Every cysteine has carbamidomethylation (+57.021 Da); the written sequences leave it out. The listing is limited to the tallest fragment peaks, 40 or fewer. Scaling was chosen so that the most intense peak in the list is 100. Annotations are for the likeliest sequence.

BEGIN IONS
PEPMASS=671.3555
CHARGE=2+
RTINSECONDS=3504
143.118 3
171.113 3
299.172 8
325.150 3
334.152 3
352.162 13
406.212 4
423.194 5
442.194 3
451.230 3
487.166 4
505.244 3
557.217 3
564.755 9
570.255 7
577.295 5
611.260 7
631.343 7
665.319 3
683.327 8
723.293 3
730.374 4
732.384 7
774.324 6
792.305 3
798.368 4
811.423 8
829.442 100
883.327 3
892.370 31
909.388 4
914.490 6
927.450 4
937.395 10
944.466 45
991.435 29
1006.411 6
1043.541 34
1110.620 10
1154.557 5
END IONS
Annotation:
ion	m/z
a(2)+	143.118
b(2)+	171.113
b(3)+	299.172
int PTNE	442.194
int PTNEQ	570.255
y(10)-H2O++	577.295
y(5)+	631.343
y(6)+	732.384
y(7)-H2O+	811.423
y(7)+	829.442
y(8)-NH3+	927.450
y(8)+	944.466
y(9)+	1043.541
y(10)-NH3+	1154.557
Possible identities:
1. GLQVDPTNEQLK (prob. 0.99)
Modified residues: none | Chemical formula: C57H96N16O21 | Monoisotopic mass: 1340.6936 Da | Precursor error: +2.1 ppm | Share of listed intensity explained: 56% | Cleavages seen: 6 of 11 | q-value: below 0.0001 | Protein: Hsp70-Hsp90 organising protein (BN1205_055940, V4Z8C9) | Taxon: Toxoplasma gondii | Observed mass: 1340.696 Da
Another precursor seems to contribute: DVHVCYYCVK, charge 2, m/z 671.80; its peaks: b(3)+ 352.162, y(3)+ 406.212, b(4)+ 451.230, b(5)+ 611.260, b(6)+ 774.324, y(6)+ 892.370, b(7)+ 937.395, y(7)+ 991.435

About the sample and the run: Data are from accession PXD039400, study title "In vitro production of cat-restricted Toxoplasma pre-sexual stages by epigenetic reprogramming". Species in the dataset: Homo sapiens and Toxoplasma gondii RH. The digesting enzyme was trypsin. Instrument: Q Exactive HF.